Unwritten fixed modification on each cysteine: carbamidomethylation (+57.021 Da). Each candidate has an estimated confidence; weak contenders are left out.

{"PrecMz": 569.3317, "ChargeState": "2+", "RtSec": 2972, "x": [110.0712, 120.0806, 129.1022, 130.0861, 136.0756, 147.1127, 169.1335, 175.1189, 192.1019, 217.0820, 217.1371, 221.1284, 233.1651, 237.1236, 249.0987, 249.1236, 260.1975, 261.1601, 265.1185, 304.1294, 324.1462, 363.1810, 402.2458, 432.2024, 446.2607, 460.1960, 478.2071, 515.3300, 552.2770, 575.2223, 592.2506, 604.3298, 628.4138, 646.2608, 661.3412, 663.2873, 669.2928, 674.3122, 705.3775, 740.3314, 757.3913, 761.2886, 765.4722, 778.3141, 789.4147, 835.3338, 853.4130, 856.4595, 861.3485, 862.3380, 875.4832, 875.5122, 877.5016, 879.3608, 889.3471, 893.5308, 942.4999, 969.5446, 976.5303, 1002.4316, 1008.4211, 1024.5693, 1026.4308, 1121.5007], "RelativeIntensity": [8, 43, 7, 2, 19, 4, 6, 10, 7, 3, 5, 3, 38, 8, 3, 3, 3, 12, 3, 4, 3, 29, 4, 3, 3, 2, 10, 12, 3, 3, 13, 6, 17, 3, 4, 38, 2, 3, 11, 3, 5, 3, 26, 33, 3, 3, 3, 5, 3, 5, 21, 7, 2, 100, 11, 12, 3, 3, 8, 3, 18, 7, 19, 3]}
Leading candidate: LMQHLLVQR, very strong, 99%
Mods: none | Chemical formula: C50H88N16O12S | Calculated monoisotopic mass: 1136.6488 Da | Error: +0.0 ppm | Bond coverage: 7 of 8 | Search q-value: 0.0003 | Precursor neutral mass: 1136.649 Da | Residues whose order the peaks leave open: V7-Q8
Fragment assignments: 110.0712 [imm(H)], 175.1189 [y1], 217.1371 [a2], 402.2458 [y3], 515.3300 [y4], 628.4138 [y5], 765.4722 [y6], 893.5308 [y7], 1024.5693 [y8]

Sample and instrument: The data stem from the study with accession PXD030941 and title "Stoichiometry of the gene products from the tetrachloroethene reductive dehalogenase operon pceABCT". Proteolysis was carried out with trypsin. MS used: Orbitrap Exploris 480.